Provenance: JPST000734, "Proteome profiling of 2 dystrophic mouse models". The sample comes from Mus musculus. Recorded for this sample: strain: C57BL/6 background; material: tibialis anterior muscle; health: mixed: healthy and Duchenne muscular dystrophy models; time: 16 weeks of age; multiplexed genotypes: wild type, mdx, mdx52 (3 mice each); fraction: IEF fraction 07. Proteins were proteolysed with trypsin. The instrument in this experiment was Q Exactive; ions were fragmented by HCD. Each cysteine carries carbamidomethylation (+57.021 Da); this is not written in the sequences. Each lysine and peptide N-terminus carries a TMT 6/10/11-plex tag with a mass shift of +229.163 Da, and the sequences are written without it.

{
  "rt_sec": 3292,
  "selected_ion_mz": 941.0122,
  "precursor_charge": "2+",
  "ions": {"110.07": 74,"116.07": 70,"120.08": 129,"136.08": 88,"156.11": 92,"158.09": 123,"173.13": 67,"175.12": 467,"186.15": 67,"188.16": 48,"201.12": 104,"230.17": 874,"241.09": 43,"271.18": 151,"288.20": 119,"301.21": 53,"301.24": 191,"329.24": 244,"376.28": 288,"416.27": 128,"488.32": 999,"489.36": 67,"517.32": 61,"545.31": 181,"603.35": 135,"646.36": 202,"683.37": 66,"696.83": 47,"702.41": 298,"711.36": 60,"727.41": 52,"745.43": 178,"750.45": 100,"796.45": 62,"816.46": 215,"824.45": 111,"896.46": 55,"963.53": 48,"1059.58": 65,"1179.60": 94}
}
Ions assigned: 175.12 y1 +R, 288.20 y2 +L, 488.32 y4 +SI, 603.35 y5 +N(deam), 702.41 y6 +V, 329.24 b1 +V, 416.27 b2 +S, 545.31 b3 +E, 646.36 b4 +T, 745.43 b5 +V, 816.46 b6 +A, 963.53 b7 +F, 1179.60 b9 +TD, 158.09 y1-NH3, 271.18 y2-NH3, 727.41 b5-H2O, 301.24 a1, 517.32 a3, 173.13 TV-CO internal, 201.12 TV internal, 120.08 imm. F, 230.17 cleaved tag
Leading candidate: VSETVAFTDVN(deam)SILR
Estimated confidence: confident, 99%
Mods: deamidation on N11
Monoisotopic mass: 1880.0094 Da
Source protein: Bifunctional glutamate/proline--tRNA ligase (Eprs1, Q8CGC7)
Position in protein: 42-56
Protein's organism: Mus musculus
Residues whose order the peaks leave open: T8-D9, S12-I13